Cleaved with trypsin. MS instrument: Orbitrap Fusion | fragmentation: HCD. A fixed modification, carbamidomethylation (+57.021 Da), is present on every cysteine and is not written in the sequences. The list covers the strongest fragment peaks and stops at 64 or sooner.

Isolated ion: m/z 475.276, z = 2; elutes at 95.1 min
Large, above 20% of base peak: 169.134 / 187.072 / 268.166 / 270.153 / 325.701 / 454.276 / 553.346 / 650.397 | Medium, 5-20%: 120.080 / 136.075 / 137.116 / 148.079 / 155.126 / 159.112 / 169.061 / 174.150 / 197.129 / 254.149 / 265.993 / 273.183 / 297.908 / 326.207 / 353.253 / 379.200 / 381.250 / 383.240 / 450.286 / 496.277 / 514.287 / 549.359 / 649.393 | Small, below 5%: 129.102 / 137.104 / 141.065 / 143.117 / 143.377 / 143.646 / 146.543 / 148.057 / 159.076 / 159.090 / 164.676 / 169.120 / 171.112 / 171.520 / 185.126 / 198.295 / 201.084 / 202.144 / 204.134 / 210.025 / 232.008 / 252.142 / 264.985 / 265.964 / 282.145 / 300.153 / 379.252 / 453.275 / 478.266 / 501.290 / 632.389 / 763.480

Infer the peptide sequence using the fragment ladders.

From precursor m/z 475.276 and charge 2+, the neutral mass comes to 948.537 Da.

y series from the C-terminal end, starting value H2O + H+ (19.018):
y1 155.126: +136.108 = K(+8.01)
y2 270.153: +115.027 = D
y3 383.240: +113.087 = L/I
y4 454.276: +71.036 = A
y5 553.346: +99.070 = V
y6 650.397: +97.051 = P
y7 763.480: +113.083 = L/I
The whole peptide (MH+) lies 186.06 above the last y ion, matching a gap that may be W, or A + D, or E + G (this step gives no order)

For the b series, read from the N-terminus and start from a proton (1.007):
b? 187.072: +186.065 = a gap that may be W, or A + D, or E + G (this step gives no order)
b? 300.153: +113.081 = L/I
b? 496.277: +196.124 = a gap that may be P + V (this step gives no order)

Reading, N- to C-terminus: [186.065 Da]LPVALDK[Label:13C(6)15N(2)] (unresolved stretches are given as masses). Leu and Ile weigh the same, so both are written L.

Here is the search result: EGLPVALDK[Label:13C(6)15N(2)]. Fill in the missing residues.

186.065 Da is EG, whose residues add up to 186.064.
The peptide's calculated mass is 948.537 Da.

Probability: 99%
Matched peaks:
y1-H2O 137.116
int. GL-CO 143.117
y1 155.126
a2 159.076
b2-H2O 169.061
int. PV-CO 169.134
int. GL 171.112
b2 187.072
int. PV 197.129
y2-H2O 252.142
y5-H2O++ 268.166
y2 270.153
b3-H2O 282.145
b3 300.153
y6++ 325.701
b4-H2O 379.200
int. LPVA 381.250
y3 383.240
y4 454.276
b5-H2O 478.266
b5 496.277
y5 553.346
y6-H2O 632.389
y6 650.397
y7 763.480